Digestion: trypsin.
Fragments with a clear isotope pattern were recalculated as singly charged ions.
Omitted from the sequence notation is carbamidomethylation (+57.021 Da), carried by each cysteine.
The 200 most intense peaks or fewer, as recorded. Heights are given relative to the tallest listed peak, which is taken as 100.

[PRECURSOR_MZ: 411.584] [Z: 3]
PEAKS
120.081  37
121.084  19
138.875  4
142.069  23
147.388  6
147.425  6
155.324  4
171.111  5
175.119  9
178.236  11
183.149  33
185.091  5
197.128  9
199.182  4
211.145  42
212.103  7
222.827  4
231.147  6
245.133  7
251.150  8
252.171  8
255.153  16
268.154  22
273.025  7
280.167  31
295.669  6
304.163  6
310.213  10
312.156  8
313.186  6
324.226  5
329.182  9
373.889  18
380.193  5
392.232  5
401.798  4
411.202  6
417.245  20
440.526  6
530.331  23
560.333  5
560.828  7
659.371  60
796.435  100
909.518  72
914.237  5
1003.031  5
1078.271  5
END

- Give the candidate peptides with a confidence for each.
  LPILHEILER (prob. 0.99)

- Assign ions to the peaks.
  175.119 y1
183.149 a2
211.145 b2
251.150 internal LH
304.163 y2
324.226 b3
373.889 y9^3+
380.193 internal LHE
417.245 y3
530.331 y4
560.333 y9^2+
659.371 y5
796.435 y6
909.518 y7